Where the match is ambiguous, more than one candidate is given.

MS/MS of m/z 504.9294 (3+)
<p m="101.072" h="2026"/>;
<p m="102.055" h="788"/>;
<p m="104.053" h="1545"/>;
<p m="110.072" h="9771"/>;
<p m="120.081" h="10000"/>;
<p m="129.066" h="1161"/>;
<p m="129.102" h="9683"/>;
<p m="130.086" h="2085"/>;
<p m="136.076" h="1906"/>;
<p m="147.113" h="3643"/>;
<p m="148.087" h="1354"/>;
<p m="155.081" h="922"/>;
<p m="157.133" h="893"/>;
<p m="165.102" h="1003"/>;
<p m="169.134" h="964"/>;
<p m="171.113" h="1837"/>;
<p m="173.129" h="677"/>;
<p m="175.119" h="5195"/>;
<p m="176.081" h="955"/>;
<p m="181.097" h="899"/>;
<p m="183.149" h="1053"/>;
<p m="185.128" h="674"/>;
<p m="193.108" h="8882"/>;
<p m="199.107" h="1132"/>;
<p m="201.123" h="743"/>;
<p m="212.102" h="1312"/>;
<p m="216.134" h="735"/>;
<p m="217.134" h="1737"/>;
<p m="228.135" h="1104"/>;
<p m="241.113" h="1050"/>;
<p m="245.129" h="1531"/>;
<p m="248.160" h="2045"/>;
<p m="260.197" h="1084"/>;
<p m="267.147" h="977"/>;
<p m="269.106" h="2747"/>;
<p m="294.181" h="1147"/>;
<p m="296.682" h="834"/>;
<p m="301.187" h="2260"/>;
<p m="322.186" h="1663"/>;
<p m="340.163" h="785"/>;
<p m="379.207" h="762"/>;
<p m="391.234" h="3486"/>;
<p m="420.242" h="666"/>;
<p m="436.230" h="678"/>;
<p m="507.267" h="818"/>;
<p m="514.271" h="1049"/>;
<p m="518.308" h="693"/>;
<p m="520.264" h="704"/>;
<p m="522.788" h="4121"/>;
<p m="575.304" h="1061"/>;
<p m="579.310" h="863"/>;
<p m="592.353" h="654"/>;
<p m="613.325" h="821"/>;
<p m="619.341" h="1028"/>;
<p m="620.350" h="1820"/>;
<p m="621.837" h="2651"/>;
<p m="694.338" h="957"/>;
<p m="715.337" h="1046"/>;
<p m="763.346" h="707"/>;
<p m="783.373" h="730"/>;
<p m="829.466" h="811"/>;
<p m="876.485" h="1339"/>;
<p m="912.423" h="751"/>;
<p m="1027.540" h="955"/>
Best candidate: AGALHGLAQDSTPFK (near certain)
Modified residues: none | Precursor mass error: -4.5 ppm | Observed mass: 1511.766 Da | Order taken from the database: A1-G2, A3-G6, A8-Q9, S11-T12
Labelled peaks:
imm F 120.08
imm H 110.07
y1-H2O 129.10
y1 147.11
y3 391.23
y1-NH3 130.09
a2 101.07
b7 620.35
int. ALH 322.19
b6-H2O 2+ 245.13
b2 129.07
y2 294.18
y6 694.34
y5 579.31
b6 507.27
int. GALH 379.21
a7 592.35

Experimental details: Sample organism: Neurospora crassa. Sample conditions: strain: FGSC 2489; genotype: wild type; medium: Vogel's salts, pre-grown on 2% sucrose; treatment: glucomannodextrins; dose: 2 mM; time: 2 minute. Proteolytic enzyme: trypsin. Measured on Q Exactive.